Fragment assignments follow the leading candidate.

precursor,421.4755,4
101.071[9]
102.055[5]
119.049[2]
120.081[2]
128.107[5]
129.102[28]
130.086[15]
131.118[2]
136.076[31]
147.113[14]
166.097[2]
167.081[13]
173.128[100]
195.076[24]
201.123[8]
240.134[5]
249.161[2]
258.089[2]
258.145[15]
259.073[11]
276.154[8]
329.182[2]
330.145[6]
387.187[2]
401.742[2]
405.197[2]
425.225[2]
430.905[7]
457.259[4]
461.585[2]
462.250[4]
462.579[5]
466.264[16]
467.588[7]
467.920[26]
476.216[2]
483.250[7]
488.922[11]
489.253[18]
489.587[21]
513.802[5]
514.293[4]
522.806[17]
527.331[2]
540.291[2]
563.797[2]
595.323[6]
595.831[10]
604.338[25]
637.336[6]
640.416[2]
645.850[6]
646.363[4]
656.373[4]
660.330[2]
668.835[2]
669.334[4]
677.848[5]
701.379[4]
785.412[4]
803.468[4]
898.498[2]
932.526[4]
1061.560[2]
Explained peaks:
y1: 147.113
y2: 276.154
y3: 405.197
y6^2+: 401.742
y7^2+: 466.264
y8^2+: 522.806
y9^2+: 604.338
y10^2+: 677.848
b2: 201.123
b3: 329.182
b4: 476.216
y1-H2O: 129.102
y1-NH3: 130.086
y2-H2O: 258.145
y3-H2O: 387.187
y7-H2O^2+: 457.259
y8-H2O^2+: 513.802
y8-NH3^2+: 514.293
y9-H2O^2+: 595.323
y9-NH3^2+: 595.831
y10-CH4SO^2+: 645.850
y10-NH3^2+: 669.334
a2: 173.128
int(ERLK): 527.331
imm. Q: 101.071
imm. E: 102.055
imm. Y: 136.076
Top hit: SLQM(ox)YLERLKEEK
Probability correct: 99%
Modified residues: oxidation on M4; Molecular formula: C73H123N19O24S; Precursor error: +1.2 ppm; Explained intensity: 60%; Bond coverage: 9 of 12; Protein match: Enoyl-CoA delta isomerase 1, mitochondrial (ECI1, P42126); Location: 289-301; Taxon: Homo sapiens

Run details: Organism(s): Homo sapiens. Conditions of this sample: method: Q Exactive, LC-MS/MS. Proteolytic enzyme: trypsin. Fragmentation | HCD.